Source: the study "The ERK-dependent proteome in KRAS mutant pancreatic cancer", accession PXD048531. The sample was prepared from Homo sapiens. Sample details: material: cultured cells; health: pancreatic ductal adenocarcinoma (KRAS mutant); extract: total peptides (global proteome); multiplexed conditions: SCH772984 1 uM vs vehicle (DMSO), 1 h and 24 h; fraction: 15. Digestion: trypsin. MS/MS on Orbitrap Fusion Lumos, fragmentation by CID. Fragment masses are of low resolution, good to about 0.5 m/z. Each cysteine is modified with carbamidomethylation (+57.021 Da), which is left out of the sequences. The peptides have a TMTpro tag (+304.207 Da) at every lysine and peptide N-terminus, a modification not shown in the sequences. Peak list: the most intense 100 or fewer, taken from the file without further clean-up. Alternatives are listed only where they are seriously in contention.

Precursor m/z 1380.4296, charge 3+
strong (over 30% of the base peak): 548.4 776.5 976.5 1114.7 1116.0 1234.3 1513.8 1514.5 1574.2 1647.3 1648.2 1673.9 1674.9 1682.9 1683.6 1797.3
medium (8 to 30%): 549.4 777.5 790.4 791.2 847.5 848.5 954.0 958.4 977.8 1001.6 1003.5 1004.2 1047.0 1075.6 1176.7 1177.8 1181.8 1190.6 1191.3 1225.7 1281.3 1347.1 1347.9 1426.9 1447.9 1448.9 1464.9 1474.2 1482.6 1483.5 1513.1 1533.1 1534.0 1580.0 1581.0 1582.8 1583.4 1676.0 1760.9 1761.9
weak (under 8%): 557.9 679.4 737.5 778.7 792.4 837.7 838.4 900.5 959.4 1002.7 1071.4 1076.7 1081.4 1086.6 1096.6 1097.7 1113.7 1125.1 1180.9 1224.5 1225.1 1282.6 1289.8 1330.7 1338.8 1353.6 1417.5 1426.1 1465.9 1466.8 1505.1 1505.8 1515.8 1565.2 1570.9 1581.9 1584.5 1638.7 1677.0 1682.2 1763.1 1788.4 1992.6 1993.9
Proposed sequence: KYTLPPGVDPTQVSSSLSPEGTLTVEAPMPK
Certainty: 99%
Modified residues: only the fixed ones
Monoisotopic mass: 4138.2693 Da
Error: -0.6 ppm
Intensity explained: 48%
Backbone bonds with an ion: 19 of 30
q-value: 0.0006
Neutral mass: 4138.267 Da
Order taken from the database: P5-D9, Q12-S14, S15-L17, P19-E20, G21-T22, P30-K31
Peaks accounted for:
548.4  y2
679.4  y3
776.5  y4
847.5  y5
976.5  y6
1075.6  y7
1176.7  y8
1289.8  y9
1673.9  y13
837.7  y13++
1760.9  y14
1181.8  y20++
1513.8  y27++
737.5  b1
900.5  b2
1001.6  b3
1114.7  b4
557.9  b4++
1580.0  b9
790.4  b9++
1677.0  b10
1047.0  b14++
1190.6  b17++
1347.1  b20++
1426.1  b22++
1482.6  b23++
1533.1  b24++
1582.8  b25++
1647.3  b26++
1682.9  b27++
1447.9  y11 or b8-NH3
1464.9  b8 or y26++
549.4  y2 13C
777.5  y4 13C
848.5  y5 13C
1002.7  b3 13C
1076.7  y7 13C
1177.8  y8 13C
1581.0  b9 13C
1674.9  y13 13C